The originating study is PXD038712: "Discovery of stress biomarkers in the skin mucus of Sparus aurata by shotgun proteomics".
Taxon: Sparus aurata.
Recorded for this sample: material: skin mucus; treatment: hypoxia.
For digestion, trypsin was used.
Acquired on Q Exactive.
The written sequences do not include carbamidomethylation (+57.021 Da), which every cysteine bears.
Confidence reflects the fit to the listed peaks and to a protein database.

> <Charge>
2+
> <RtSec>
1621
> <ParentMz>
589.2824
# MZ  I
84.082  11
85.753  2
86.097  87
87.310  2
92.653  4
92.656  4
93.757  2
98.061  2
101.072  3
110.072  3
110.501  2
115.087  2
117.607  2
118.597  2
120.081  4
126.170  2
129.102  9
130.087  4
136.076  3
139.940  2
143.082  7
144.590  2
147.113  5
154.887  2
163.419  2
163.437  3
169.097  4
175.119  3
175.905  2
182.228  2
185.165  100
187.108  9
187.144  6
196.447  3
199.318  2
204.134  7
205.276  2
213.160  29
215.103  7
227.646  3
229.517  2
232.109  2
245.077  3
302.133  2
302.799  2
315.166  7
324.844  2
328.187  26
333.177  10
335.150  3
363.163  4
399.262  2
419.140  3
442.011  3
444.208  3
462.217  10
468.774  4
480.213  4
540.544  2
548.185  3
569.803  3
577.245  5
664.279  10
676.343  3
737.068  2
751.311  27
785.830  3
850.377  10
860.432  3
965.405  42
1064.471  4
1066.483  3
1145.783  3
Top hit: LVDVSSDEEGK (confidence 99%)
Modifications: none
Molecular formula: C48H80N12O22
Monoisotopic mass: 1176.5510 Da
Precursor mass error: -0.6 ppm
Bond coverage: 10 of 10
Species: Sparus aurata
Observed mass: 1176.550 Da
Order taken from the database: none
Peaks accounted for: 84.082 Imm-K-NH3; 86.097 Imm-L/I; 129.102 y1-H2O; 130.087 y1-NH3; 147.113 y1; 185.165 a2; 187.108 y2-NH3; 204.134 y2; 213.160 b2; 215.103 int. VD; 245.077 int. DE; 302.133 int. DVS; 315.166 y3-H2O; 328.187 b3; 333.177 y3; 419.140 int. SSDE; 444.208 y4-H2O; 462.217 y4; 577.245 y5; 664.279 y6; 751.311 y7; 850.377 y8; 965.405 y9; 1064.471 y10